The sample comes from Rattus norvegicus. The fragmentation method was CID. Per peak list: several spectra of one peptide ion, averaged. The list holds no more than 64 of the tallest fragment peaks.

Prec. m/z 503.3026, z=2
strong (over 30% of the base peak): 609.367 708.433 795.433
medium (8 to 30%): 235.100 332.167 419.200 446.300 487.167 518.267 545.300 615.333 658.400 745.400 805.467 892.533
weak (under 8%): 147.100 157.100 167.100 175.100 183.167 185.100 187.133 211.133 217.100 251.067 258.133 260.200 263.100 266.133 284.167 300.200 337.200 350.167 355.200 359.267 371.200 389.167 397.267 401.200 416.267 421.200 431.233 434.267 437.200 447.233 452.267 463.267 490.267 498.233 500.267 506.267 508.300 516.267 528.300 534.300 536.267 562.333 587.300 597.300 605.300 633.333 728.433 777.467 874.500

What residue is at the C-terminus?
Lysine, symbol K.

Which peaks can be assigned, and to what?
260.200: y2 +IK
359.267: y3 +V
446.300: y4 +S
609.367: y5 +Y
708.433: y6 +V
892.533: y8 +PS
777.467: y7-H2O
874.500: y8-H2O
284.167: PSV internal
332.167: SVY-H2O internal
350.167: SVY internal
437.200: SVYS internal
447.233: PSVY internal
633.333: PSVYSV internal

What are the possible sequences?
1) LPSVYSVIK (confidence 99%)

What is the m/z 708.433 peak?
The ion y6 accounts for m/z 708.433: the last 6 residues (VYSVIK), charge 1+.

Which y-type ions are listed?
y2, y3, y4, y5, y6 and y8.